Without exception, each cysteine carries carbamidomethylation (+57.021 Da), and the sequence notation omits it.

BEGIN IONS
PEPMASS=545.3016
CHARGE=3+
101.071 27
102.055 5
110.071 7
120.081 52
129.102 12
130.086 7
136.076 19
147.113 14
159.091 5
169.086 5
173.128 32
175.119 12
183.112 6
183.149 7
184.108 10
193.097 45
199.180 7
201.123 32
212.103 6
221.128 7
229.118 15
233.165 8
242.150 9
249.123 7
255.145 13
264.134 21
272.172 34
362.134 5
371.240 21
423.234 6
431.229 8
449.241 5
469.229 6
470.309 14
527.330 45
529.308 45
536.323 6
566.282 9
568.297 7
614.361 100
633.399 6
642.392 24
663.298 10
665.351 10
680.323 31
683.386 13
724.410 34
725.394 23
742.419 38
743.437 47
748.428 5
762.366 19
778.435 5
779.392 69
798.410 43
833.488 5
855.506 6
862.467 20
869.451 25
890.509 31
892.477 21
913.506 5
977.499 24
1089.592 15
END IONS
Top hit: NPPIEEVIQSGVVPR (prob. 99%)
Mods: none
Formula: C72H120N20O23
Theoretical neutral mass: 1632.8835 Da
Intensity explained: 51%
Bond coverage: 10 of 14
Marked peaks:
Imm-Q: 101.071
Imm-E: 102.055
y1: 175.119
a2: 184.108
EV-28 internal: 201.123
b2: 212.103
EV internal: 229.118
IQ internal: 242.150
y2-17: 255.145
y2: 272.172
y3: 371.240
PIEE internal: 469.229
y4: 470.309
y5: 527.330
PPIEE internal: 566.282
PIEEV internal: 568.297
y6: 614.361
b6-17: 663.298
PPIEEV internal: 665.351
b6: 680.323
y7-18: 724.410
y7-17: 725.394
y7: 742.419
b7-17: 762.366
b7: 779.392
y8: 855.506
b8: 892.477

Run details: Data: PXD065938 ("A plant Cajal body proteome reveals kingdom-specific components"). Organism(s): Nicotiana benthamiana. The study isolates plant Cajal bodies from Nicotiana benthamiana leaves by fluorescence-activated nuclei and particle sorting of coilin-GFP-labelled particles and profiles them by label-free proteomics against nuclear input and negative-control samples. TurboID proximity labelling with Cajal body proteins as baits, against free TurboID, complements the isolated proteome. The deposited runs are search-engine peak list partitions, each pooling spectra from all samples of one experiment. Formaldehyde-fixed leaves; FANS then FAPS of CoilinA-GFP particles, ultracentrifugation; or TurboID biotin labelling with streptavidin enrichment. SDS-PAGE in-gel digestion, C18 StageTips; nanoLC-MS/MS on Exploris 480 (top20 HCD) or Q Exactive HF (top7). The sample: material: leaf nuclear fractions and isolated Cajal bodies; extract: fluorescence-activated sorted nuclei and particles, crosslink reversed; method: label-free, Orbitrap Exploris 480, top20 HCD; pooled peak list. Protein cleavage by trypsin. Fragment m/z values are singly charged equivalents where a charge could be assigned, and as recorded otherwise.